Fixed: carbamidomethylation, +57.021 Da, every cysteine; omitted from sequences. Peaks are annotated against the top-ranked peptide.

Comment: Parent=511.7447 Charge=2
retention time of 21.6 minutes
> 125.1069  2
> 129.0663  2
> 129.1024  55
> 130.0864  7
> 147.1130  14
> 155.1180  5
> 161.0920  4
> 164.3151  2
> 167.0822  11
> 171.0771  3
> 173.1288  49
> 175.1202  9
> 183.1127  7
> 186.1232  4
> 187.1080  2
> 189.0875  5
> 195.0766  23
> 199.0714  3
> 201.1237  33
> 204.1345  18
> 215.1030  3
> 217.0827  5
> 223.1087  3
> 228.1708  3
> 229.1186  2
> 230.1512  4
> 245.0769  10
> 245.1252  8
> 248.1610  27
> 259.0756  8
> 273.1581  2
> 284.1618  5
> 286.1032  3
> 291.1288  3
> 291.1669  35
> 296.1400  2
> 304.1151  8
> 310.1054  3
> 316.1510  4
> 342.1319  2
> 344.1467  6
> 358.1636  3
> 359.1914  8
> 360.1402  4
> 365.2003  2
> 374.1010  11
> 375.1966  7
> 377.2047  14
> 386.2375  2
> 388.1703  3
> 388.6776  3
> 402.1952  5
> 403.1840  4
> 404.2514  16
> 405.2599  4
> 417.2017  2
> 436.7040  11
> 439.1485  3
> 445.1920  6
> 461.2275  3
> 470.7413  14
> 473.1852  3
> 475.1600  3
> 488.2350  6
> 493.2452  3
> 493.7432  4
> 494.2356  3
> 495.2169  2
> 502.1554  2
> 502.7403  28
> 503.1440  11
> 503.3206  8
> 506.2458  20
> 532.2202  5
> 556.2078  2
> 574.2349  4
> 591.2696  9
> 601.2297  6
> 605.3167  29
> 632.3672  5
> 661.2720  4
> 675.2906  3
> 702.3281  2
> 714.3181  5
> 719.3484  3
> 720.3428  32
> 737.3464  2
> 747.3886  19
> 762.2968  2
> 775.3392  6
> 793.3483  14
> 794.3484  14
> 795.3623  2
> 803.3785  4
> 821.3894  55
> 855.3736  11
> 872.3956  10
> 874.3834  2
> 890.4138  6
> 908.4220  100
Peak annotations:
m/z 129.1024: y1-H2O
m/z 130.0864: y1-NH3
m/z 147.1130: y1
m/z 186.1232: y2-H2O
m/z 187.1080: y2-NH3
m/z 204.1345: y2
m/z 259.0756: b2-NH3
m/z 273.1581: y3-H2O
m/z 291.1669: y3
m/z 344.1467: internal DEV
m/z 374.1010: b3-NH3
m/z 386.2375: y4-H2O
m/z 404.2514: y4
m/z 502.7403: precursor-H2O(2+)
m/z 503.1440: b4-NH3
m/z 503.3206: y5
m/z 601.2297: b5-H2O
m/z 632.3672: y6
m/z 714.3181: b6-H2O
m/z 747.3886: y7
Likeliest peptide: QM(+15.99)DEVLSGK, 0.99
Calculated monoisotopic mass: 1021.4750 Da
Precursor mass error: -0.2 ppm
Cleavages seen: 7 of 8
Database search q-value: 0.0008
Source protein: Sex hormone-binding globulin (shbg, Q5MNV9)
Location: 158-166

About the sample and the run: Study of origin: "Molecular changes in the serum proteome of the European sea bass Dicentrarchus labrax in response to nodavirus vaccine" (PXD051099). The biological material was derived from Dicentrarchus labrax. Sample details: material: blood serum. The proteins had been digested by trypsin. MS used: Orbitrap Exploris 480.